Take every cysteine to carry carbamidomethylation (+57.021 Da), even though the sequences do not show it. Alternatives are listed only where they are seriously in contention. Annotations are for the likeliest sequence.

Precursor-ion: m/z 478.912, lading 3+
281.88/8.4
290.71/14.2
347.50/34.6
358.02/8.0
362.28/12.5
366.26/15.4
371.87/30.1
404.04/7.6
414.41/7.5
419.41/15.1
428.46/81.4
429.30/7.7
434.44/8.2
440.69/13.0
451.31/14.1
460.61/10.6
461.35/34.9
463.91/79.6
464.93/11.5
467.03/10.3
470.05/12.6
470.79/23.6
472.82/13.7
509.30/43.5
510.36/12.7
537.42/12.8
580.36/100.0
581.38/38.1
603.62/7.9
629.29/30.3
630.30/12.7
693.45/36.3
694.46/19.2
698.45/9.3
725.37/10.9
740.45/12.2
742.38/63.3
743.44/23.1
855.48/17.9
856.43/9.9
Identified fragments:
| m/z | ion |
|---|---|
| 362.28 | y_3 |
| 509.30 | y_4 |
| 580.36 | y_5 |
| 290.71 | y_5(2+) |
| 693.45 | y_6 |
| 347.50 | y_6(2+) |
| 404.04 | y_7(2+) |
| 461.35 | y_8(2+) |
| 603.62 | y_11(2+) |
| 629.29 | b_6 |
| 742.38 | b_7 |
| 371.87 | b_7(2+) |
| 855.48 | b_8 |
| 428.46 | b_8(2+) |
| 463.91 | b_9(2+) |
| 537.42 | b_10(2+) |
| 725.37 | b_7-NH3 |
| 419.41 | b_8-H2O(2+) |
| 510.36 | y_4 iso1 |
| 581.38 | y_5 iso1 |
| 630.30 | b_6 iso1 |
| 694.46 | y_6 iso1 |
| 743.44 | b_7 iso1 |
| 856.43 | b_8 iso1 |
Peptide call: LDGNNDLIAFSQK
Conf.: 0.99
Mods: none | Chemical formula: C62H99N17O22 | Calculated mass: 1433.7151 Da | Explained intensity: 80% | Cleavages seen: 7 of 12 | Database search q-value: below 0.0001 | Observed mass: 1433.714 Da

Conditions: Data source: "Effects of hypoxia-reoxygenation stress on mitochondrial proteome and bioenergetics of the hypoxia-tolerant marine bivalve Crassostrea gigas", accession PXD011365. Source species: Magallana gigas. Sample conditions: material: gill mitochondria; extract: phosphoprotein-enriched mitochondrial proteins. Proteolysis: trypsin. Fragment m/z values are accurate only to about 0.5.